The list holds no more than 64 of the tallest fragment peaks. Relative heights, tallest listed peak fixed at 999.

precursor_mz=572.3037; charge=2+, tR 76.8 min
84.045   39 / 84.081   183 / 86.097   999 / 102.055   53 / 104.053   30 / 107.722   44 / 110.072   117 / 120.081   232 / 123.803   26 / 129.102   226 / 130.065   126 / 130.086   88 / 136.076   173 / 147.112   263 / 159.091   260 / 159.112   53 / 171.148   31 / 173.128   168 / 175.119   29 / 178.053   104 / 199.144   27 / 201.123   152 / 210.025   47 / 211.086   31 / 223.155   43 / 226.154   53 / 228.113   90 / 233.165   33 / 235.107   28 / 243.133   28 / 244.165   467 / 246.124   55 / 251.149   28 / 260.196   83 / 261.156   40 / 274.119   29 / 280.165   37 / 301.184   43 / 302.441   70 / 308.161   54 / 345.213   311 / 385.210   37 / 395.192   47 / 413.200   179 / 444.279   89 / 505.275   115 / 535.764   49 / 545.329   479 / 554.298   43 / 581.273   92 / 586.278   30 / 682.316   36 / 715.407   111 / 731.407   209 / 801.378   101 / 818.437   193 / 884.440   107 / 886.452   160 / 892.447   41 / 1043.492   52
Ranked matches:
1. (-17.03)-QTLSWTVTPK: 99%
Modifications: cyclisation to pyroglutamate on the N-terminus | Calculated monoisotopic mass: 1142.5972 Da | Precursor error: -3.8 ppm | Matched intensity: 66% | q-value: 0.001 | Protein: Pregnancy zone protein (PZP, P20742) | Location: 860-869 | Observed mass: 1142.593 Da | Residues whose order the peaks leave open: Q1-L3
Fragment matches:
84.045   39 = a1 / 84.081   183 = immonium K-NH3 / 86.097   999 = immonium L/I / 102.055   53 = none / 104.053   30 = none / 107.722   44 = none / 110.072   117 = none / 120.081   232 = none / 123.803   26 = none / 129.102   226 = y1-H2O / 130.065   126 = none / 130.086   88 = y1-NH3 / 136.076   173 = none / 147.112   263 = y1 / 159.091   260 = immonium W / 159.112   53 = none / 171.148   31 = none / 173.128   168 = LS-CO internal / 175.119   29 = none / 178.053   104 = none / 199.144   27 = none / 201.123   152 = LS internal / 210.025   47 = none / 211.086   31 = none / 223.155   43 = none / 226.154   53 = y2-H2O / 228.113   90 = none / 233.165   33 = none / 235.107   28 = none / 243.133   28 = none / 244.165   467 = y2 / 246.124   55 = SW-CO internal / 251.149   28 = none / 260.196   83 = none / 261.156   40 = none / 274.119   29 = SW internal / 280.165   37 = none / 301.184   43 = none / 302.441   70 = none / 308.161   54 = b3-H2O / 345.213   311 = y3 / 385.210   37 = a4 / 395.192   47 = b4-H2O / 413.200   179 = b4 / 444.279   89 = y4 / 505.275   115 = none / 535.764   49 = none / 545.329   479 = y5 / 554.298   43 = none / 581.273   92 = b5-H2O / 586.278   30 = none / 682.316   36 = b6-H2O / 715.407   111 = none / 731.407   209 = y6 / 801.378   101 = none / 818.437   193 = y7 / 884.440   107 = none / 886.452   160 = none / 892.447   41 = none / 1043.492   52 = none

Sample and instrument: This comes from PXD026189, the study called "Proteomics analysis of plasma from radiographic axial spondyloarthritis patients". Organism of origin: Homo sapiens. Sample conditions: material: depleted plasma; treatment: adalimumab; clinical group: axial spondyloarthritis, responder. Enzyme used for proteolysis: trypsin. The instrument was Q Exactive HF.